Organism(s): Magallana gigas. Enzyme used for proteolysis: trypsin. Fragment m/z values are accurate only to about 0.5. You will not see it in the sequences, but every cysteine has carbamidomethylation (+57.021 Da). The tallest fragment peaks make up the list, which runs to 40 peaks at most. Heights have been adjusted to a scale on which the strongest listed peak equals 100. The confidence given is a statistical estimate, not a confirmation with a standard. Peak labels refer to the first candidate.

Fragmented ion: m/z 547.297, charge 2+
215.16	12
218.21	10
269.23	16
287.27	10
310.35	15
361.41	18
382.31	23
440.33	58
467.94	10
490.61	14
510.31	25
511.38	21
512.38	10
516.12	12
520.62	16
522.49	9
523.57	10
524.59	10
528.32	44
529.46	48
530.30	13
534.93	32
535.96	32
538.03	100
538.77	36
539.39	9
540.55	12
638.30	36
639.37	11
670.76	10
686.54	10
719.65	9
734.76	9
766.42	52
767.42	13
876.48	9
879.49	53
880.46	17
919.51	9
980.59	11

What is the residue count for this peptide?
It contains 9 residues.

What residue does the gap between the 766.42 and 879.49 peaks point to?
The difference is 113.07, which corresponds to leucine or isoleucine (L/I), residue mass 113.08.

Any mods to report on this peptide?
No.

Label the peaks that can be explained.
215.16 (b2); 218.21 (y2); 440.33 (y7 2+); 510.31 (y4); 538.03 (prec-H2O 2+); 638.30 (y5); 639.37 (y5 isotope); 766.42 (y6); 767.42 (y6 isotope); 876.48 (b7); 879.49 (y7); 880.46 (y7 isotope); 919.51 (a8); 980.59 (y8)

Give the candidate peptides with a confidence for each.
LTIQQYEAK
Probability correct: 99%